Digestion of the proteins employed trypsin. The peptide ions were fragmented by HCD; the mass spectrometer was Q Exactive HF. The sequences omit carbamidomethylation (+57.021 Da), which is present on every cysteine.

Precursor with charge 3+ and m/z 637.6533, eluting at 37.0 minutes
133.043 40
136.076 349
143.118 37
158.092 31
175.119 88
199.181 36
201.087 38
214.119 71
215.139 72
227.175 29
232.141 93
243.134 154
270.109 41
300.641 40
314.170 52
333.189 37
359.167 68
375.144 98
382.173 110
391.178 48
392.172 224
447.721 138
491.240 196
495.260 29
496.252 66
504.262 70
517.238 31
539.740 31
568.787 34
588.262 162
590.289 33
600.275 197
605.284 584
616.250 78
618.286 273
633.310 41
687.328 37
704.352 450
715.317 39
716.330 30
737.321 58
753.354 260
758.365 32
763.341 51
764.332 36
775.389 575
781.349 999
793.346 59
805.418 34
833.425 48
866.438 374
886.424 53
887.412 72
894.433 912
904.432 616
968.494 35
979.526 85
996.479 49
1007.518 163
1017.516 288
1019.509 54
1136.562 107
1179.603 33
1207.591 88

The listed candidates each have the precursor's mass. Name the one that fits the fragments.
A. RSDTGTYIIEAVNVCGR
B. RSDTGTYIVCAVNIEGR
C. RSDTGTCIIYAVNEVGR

Option: A; peptide: RSDTGTYIIEAVNVCGR. The b and y ions that match come to 21 for A, 10 for B and 5 for C.

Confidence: 99%
Ion assignments:
175.119: y1
232.141: y2
392.172: y3
491.240: y4
605.284: y5
704.352: y6
775.389: y7
904.432: y8
1017.516: y9
359.167: b3
517.238: b5
618.286: b6
781.349: b7
391.178: b7^2
894.433: b8
447.721: b8^2
1007.518: b9
504.262: b9^2
1136.562: b10
568.787: b10^2
1207.591: b11
158.092: y1-NH3
375.144: y3-NH3
588.262: y5-NH3
687.328: y6-NH3
758.365: y7-NH3
886.424: y8-H2O
887.412: y8-NH3
600.275: b6-H2O
300.641: b6-H2O^2
763.341: b7-H2O
382.173: b7-H2O^2
495.260: b9-H2O^2
590.289: a6
753.354: a7
866.438: a8
979.526: a9
1179.603: a11
199.181: II-CO internal
201.087: EA internal
214.119: VN internal
215.139: IE-CO internal
227.175: II internal
243.134: IE internal
314.170: IEA internal
133.043: imm C(cam)
136.076: imm Y